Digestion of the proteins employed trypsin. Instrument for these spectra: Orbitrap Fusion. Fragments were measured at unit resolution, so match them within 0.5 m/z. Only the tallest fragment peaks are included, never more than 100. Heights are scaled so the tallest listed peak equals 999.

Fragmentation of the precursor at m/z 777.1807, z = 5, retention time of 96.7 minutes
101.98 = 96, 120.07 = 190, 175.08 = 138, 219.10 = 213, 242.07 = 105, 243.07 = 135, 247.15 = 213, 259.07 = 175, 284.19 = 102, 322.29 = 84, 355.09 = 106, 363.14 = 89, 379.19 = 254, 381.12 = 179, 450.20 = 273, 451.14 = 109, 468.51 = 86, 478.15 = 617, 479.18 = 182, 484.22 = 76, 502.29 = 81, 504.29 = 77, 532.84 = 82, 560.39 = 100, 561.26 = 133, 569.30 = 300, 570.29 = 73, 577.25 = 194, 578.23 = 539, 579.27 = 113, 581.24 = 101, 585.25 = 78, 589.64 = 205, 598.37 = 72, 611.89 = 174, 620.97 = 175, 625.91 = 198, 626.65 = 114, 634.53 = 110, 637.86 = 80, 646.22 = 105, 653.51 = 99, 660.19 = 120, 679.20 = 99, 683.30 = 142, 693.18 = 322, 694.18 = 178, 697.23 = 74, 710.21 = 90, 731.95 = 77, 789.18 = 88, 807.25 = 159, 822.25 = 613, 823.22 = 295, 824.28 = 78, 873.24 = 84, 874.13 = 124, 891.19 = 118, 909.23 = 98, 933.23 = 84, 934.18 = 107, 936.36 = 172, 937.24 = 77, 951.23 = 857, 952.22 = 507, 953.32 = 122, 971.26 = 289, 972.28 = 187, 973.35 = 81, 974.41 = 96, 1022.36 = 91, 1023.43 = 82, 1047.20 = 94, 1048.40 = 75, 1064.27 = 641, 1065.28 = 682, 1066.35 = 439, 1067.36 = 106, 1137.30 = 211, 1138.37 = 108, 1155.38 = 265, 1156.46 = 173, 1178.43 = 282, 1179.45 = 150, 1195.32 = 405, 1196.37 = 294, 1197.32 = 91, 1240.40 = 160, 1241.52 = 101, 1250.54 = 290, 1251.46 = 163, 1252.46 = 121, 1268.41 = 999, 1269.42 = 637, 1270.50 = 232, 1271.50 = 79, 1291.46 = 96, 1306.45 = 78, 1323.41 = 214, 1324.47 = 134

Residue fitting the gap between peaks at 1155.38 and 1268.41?
The observed gap, 113.03, agrees with the residue mass of leucine or isoleucine (L/I), 113.08.

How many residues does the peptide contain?
Residues: 34.

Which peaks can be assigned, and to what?
y1 = 175.08, y4 = 450.20, y5 = 578.23, y6 = 693.18, y7 = 822.25, y8 = 951.23, y9 = 1064.27, y10 = 1195.32, y10^2 = 598.37, y11 = 1323.41, b8 = 971.26, b10 = 1155.38, b11 = 1268.41, b12^2 = 683.30, b13^2 = 731.95, b16^2 = 873.24, y8-18 = 933.23, y8-17 = 934.18, y11-17 = 1306.45, y4 13C = 451.14, y5 13C = 579.27, y6 13C = 694.18, y7 13C = 823.22, y8 13C = 952.22, b8 13C = 972.28, b10 13C = 1156.46, y10 13C = 1196.37, b11 13C = 1269.42, y11 13C = 1324.47

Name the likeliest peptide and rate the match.
#1 VFINIC[+57.0215]HSPSIPPPADVTEEELLQMLEEDQAGFR: 99%

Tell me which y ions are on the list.
y1, y4, y5, y6, y7, y8, y9, y10 and y11.

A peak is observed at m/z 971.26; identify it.
That peak, m/z 971.26, is b8: the first 8 residues (VFINICHS), charge 1+.